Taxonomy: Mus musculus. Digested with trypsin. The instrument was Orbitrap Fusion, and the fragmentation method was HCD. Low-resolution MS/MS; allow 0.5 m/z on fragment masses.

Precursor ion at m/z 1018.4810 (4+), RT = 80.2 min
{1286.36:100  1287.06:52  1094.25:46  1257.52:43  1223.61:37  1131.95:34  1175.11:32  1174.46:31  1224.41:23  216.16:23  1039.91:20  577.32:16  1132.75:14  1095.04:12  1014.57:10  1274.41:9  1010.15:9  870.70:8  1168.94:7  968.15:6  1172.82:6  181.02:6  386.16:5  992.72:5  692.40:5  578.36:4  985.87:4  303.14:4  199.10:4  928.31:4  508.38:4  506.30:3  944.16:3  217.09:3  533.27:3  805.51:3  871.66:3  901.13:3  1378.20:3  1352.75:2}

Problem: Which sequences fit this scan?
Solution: SQSTFQLYSEAEREASWSEDRPGTPESPLLDAPFSR
Conf.: 99%

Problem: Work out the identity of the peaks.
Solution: 199.10 = b2-NH3, 216.16 = b2, 303.14 = b3, 386.16 = b4-H2O, 506.30 = y4, 508.38 = y9++, 533.27 = b5-H2O, 577.32 = y5, 578.36 = y5 M+1, 692.40 = y6, 805.51 = y7, 870.70 = y16++, 901.13 = y24+++, 928.31 = y17++, 944.16 = y25+++, 992.72 = y18++, 1039.91 = y28+++, 1094.25 = y29+++, 1131.95 = y30+++, 1172.82 = y21++, 1174.46 = y31+++, 1223.61 = y32+++, 1286.36 = y34+++

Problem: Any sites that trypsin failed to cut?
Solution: Yes, 1: after R13.

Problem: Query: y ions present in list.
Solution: y4, y5, y6, y7, y9, y16, y17, y18, y21, y24, y25, y28, y29, y30, y31, y32 and y34.

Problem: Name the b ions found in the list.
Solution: b2 and b3.

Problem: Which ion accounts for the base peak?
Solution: Ion y34+++ is the peak at m/z 1286.36: the last 34 residues (STFQLYSEAEREASWSEDRPGTPESPLLDAPFSR), charge 3+.